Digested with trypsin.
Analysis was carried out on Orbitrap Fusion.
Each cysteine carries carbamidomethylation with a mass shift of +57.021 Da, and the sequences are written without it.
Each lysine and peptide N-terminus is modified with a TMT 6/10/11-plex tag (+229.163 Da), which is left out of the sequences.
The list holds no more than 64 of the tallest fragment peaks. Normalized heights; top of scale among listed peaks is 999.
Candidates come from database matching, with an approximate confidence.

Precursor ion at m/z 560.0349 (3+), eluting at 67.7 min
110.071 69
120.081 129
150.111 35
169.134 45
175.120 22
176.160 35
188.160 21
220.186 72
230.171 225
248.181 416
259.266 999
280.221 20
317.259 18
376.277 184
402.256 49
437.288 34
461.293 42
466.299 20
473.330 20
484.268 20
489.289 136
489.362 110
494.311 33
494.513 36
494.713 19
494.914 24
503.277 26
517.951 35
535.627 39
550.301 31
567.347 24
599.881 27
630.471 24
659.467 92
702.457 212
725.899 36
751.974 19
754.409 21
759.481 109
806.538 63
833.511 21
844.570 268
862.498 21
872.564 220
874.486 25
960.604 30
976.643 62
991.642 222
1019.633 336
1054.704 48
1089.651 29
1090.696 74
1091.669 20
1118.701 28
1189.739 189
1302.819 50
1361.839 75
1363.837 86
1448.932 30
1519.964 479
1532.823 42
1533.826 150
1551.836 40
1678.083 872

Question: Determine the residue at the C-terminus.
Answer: Lysine [K].

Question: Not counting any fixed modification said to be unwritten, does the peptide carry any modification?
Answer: Reportable modification: yes; deamidation on N2.

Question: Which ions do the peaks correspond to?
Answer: 1678.083 = precursor; 1019.633 = b5; 844.570 = a4; 230.171 = cleaved tag; 991.642 = a5; 872.564 = b4; 702.457 = b2; 1189.739 = b7; 376.277 = y1; 120.081 = Imm-F; 489.362 = y2; 759.481 = b3; 659.467 = y4; 806.538 = y5; 976.643 = y7; 1302.819 = b8; 1118.701 = b6; 1091.669 = y8

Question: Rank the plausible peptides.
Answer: KN[Deamidated]GLFVALK
Match confidence: 99%

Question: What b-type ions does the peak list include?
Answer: b2, b3, b4, b5, b6, b7 and b8.